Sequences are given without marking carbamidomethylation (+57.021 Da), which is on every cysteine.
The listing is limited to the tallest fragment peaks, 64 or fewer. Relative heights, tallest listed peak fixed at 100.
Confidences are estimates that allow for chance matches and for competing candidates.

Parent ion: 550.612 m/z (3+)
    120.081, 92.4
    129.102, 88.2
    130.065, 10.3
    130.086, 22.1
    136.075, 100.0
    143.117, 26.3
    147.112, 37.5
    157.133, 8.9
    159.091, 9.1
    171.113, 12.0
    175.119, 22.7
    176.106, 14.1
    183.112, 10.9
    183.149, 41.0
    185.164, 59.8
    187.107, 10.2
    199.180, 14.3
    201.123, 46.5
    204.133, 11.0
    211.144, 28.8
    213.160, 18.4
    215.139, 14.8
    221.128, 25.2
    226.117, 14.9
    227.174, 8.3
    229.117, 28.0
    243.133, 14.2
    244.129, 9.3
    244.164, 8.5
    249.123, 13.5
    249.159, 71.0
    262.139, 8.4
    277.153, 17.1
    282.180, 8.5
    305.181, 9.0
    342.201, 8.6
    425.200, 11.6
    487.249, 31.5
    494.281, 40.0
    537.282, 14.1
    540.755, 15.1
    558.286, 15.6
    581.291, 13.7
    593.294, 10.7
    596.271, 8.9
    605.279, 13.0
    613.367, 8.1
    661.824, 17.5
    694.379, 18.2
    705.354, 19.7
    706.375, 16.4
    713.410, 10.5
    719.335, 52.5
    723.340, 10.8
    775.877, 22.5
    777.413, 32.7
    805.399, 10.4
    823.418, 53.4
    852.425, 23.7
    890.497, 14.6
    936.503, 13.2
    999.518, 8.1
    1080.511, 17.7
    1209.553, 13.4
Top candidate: VLDLEGGDKGEWGFK, 99%
Mods: none; Formula: C75H112N18O24; Calculated monoisotopic mass: 1648.8097 Da; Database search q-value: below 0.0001; Source protein: COP9 signalosome complex subunit 2 (100120074, A0A7M7GLA0)
Assigned peaks:
m/z 120.081: imm. F
m/z 129.102: y1-H2O
m/z 185.164: a2
m/z 719.335: y13++
m/z 147.112: y1
m/z 775.877: y14++
m/z 130.086: y1-NH3
m/z 213.160: b2
m/z 1080.511: y10
m/z 661.824: y12++
m/z 277.153: y2-NH3
m/z 540.755: y10++
m/z 176.106: y3++
m/z 537.282: y4
m/z 1209.553: y11
m/z 605.279: y11++
m/z 723.340: y6
m/z 159.091: imm. W
m/z 596.271: y11-H2O++
m/z 342.201: int. LDL

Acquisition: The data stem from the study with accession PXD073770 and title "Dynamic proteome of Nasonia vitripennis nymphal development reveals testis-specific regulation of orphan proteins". Organism: Nasonia vitripennis. Enzymatic digestion was performed using trypsin. Instrument of acquisition: Q Exactive HF.